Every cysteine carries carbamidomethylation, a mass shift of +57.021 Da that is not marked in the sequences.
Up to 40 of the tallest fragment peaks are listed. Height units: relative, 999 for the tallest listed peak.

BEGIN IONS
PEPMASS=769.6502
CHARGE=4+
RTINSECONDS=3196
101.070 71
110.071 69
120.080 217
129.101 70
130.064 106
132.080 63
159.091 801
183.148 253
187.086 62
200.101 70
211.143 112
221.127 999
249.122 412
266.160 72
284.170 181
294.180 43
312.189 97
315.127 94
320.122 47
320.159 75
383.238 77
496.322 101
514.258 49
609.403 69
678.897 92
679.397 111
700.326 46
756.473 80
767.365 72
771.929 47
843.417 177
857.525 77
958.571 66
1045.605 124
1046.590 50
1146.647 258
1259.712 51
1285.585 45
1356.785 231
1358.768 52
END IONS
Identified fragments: 284.17 y2, 383.24 y3, 496.32 y4, 609.40 y5, 756.47 y6, 857.53 y7, 958.57 y8, 1045.61 y9, 1146.65 y10, 1259.71 y11, 1356.79 y12, 678.90 y12^2, 771.93 y13^2, 249.12 b2, 320.16 b3, 767.37 b14^2, 129.10 y1-18, 266.16 y2-18, 221.13 a2, 183.15 int. PI-28, 200.10 int. AQ, 211.14 int. PI, 294.18 int. PIT-18, 312.19 int. PIT, 315.13 int. AQD, 101.07 imm. Q, 110.07 imm. H, 120.08 imm. F, 159.09 imm. W, 679.40 y12^2+i
Putative peptide: TFAQDLTDQKGDNVWPITSTTFILVHK
Est. probability: 99%
Other candidates: nothing close
Mods: none
Chemical formula: C140H215N35O43
Mass error: +0.1 ppm
Explained intensity: 88%
Bond coverage: 14 of 26
Measured neutral mass: 3074.572 Da

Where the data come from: Peptides were generated by digestion with trypsin. Run on Q Exactive HF-X.